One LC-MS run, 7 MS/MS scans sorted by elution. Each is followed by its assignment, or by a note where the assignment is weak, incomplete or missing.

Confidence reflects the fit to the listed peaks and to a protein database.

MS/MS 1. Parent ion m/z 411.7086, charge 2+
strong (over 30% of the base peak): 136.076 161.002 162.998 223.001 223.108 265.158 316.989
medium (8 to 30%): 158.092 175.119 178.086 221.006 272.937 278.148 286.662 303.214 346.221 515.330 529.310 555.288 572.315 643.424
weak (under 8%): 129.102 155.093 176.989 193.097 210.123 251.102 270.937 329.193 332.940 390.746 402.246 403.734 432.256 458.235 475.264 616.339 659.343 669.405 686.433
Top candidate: YSPQATR - likely
Assignments: 175.119 is y1 +R, 475.264 is y4 +QAT, 572.315 is y5 +P, 286.662 is y5++, 659.343 is y6 +S, 251.102 is b2 +YS, 158.092 is y1-NH3, 329.193 is y3-H2O, 458.235 is y4-NH3, 555.288 is y5-NH3, 278.148 is y5-NH3++, 223.108 is a2, 136.076 is Imm-Y

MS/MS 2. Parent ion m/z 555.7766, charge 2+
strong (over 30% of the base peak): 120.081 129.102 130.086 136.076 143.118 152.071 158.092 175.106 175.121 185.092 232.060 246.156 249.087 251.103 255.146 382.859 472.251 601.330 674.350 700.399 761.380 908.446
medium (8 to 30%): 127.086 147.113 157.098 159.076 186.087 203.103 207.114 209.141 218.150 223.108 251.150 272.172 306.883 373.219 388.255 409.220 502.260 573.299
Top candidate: TTFSTTPEAR - confident
Mods: none
Chemical formula: C47H75N13O18
Intensity explained: 39%
Organism: Salpingoeca rosetta
Residues whose order the peaks leave open: P7-E8
Assignments: 175.121 is y1 +R, 246.156 is y2 +A, 472.251 is y4 +PE, 573.299 is y5 +T, 674.350 is y6 +T, 761.380 is y7 +S, 908.446 is y8 +F, 203.103 is b2 +TT, 158.092 is y1-NH3, 185.092 is b2-H2O, 175.106 is a2, 120.081 is Imm-F

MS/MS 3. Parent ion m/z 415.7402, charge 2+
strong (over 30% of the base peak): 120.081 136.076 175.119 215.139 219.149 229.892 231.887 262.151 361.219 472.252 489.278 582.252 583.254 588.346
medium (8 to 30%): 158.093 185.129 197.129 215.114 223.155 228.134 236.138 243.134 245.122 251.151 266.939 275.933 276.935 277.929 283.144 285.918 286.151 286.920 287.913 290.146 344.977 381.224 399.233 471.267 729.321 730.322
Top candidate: ELVQVSR - probable
Mods: none
Chemical formula: C35H63N11O12
Intensity explained: 42%
Organism: Salpingoeca rosetta
Residues whose order the peaks leave open: E1-L2
Assignments: 175.119 is y1 +R, 262.151 is y2 +S, 361.219 is y3 +V, 489.278 is y4 +Q, 588.346 is y5 +V, 243.134 is b2 +EL, 158.093 is y1-NH3, 245.122 is y2-NH3, 471.267 is y4-H2O, 472.252 is y4-NH3, 236.138 is y4-H2O++, 215.139 is a2, 228.134 is internal VQ

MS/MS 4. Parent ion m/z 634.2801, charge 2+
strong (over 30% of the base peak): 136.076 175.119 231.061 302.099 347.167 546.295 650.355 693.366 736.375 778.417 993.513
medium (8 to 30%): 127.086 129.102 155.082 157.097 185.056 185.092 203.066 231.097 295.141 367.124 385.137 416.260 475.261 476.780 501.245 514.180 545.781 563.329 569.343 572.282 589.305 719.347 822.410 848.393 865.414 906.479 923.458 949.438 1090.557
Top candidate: unknown

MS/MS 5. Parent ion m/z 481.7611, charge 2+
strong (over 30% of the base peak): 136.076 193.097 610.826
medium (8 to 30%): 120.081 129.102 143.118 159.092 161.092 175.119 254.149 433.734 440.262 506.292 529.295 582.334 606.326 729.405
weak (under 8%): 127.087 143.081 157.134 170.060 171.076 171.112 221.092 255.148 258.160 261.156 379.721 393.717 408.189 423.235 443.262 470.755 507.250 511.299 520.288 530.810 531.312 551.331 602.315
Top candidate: AVWVVM[Oxidation]NK - probable
Mods: oxidation on M6
Chemical formula: C44H71N11O11S
Intensity explained: 18%
Organism: Salpingoeca rosetta
Residues whose order the peaks leave open: A1-V2, N7-K8
Assignments: 261.156 is y2 +NK, 408.189 is y3 +M[Oxidation], 606.326 is y5 +VV, 171.112 is b2 +AV, 129.102 is y1-H2O, 443.262 is y4-CH4SO, 143.118 is a2, 159.092 is Imm-W

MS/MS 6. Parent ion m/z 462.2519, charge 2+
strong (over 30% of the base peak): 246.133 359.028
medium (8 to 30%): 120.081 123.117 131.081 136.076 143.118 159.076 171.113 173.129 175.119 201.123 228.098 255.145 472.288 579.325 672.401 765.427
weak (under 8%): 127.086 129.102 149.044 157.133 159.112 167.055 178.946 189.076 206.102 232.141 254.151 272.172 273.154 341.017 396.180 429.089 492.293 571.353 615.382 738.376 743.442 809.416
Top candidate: SASVSFIGR - probable
Mods: none
Chemical formula: C40H66N12O13
Intensity explained: 23%
Organism: Echinicola pacifica
Residues whose order the peaks leave open: S1-A2, S3-V4, F6-I7
Assignments: 175.119 is y1 +R, 232.141 is y2 +G, 492.293 is y4 +FI, 579.325 is y5 +S, 765.427 is y7 +SV, 159.076 is b2 +SA, 228.098 is b3-H2O, 131.081 is a2, 120.081 is Imm-F

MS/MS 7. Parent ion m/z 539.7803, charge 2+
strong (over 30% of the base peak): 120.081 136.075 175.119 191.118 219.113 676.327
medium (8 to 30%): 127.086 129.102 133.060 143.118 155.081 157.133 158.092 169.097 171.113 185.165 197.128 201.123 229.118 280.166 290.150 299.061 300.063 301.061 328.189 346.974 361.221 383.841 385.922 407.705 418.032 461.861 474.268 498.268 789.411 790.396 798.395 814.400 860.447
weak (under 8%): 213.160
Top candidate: FAAISDIGER - probable
Mods: none
Chemical formula: C47H75N13O16
Intensity explained: 56%
Organism: Salpingoeca rosetta
Residues whose order the peaks leave open: F1-A2, S5-D6, I7-E9
Assignments: 175.119 is y1 +R, 474.268 is y4 +IGE, 676.327 is y6 +SD, 789.411 is y7 +I, 860.447 is y8 +A, 219.113 is b2 +FA, 290.150 is b3 +A, 158.092 is y1-NH3, 191.118 is a2, 143.118 is internal IG-CO, 171.113 is internal IG, 201.123 is internal IS, 229.118 is internal DI, 120.081 is Imm-F

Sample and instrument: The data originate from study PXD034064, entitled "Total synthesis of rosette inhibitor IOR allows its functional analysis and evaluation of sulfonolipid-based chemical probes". Proteins were digested with trypsin.